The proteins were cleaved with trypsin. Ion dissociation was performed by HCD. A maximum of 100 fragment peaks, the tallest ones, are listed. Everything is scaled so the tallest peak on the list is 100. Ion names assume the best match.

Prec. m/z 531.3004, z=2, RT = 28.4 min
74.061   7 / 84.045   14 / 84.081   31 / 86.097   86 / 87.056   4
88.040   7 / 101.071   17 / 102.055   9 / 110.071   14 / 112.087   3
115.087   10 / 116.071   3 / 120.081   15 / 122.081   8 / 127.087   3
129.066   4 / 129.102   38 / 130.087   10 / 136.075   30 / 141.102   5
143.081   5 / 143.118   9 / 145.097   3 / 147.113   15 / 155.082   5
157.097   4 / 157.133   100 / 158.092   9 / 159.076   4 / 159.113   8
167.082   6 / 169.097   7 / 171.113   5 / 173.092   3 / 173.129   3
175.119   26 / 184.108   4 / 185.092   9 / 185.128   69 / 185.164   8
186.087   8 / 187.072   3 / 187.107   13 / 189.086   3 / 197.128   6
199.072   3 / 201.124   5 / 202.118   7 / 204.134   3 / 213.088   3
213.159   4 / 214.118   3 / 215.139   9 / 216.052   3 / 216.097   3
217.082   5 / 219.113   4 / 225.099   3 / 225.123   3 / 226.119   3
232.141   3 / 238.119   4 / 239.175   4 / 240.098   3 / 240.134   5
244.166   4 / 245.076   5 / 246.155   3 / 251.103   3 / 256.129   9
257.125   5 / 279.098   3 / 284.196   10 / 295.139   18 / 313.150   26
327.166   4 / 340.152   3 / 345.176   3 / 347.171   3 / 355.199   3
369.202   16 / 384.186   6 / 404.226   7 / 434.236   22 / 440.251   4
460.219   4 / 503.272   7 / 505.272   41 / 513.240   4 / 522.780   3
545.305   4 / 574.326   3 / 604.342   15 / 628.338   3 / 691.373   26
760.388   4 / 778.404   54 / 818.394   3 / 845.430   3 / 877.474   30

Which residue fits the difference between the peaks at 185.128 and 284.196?
Peak-to-peak difference 99.068; matches valine (V), residue mass 99.068.

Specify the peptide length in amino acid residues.
The peptide has 11 residues.

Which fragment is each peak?
175.119  y1 +R
434.236  y4 +GTT
505.272  y5 +A
604.342  y6 +V
691.373  y7 +S
778.404  y8 +S
877.474  y9 +V
185.128  b2 +AI
284.196  b3 +V
158.092  y1-NH3
760.388  y8-H2O
440.251  b5-H2O
157.133  a2
101.071  int(AG-CO)
129.066  int(AG)
143.118  int(VA-CO)
159.076  int(GT)
159.113  int(VS-CO)
169.097  int(VS-H2O)
171.113  int(VA)
185.164  int(IV-CO)
187.107  int(VS)
213.159  int(IV)
345.176  int(SSVA)
74.061  immonium T
86.097  immonium L/I
112.087  immonium R-NH3

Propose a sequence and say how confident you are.
1. AIVSSVAGTTR: 0.99

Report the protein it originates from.
GTPase Der (PANT1444_LOCUS11736, A0A7S0ER96, Phaeocystis antarctica), residues 228 to 238.

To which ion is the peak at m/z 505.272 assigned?
m/z 505.272 is labelled y5, which refers to the last 5 residues (AGTTR), charge 1+.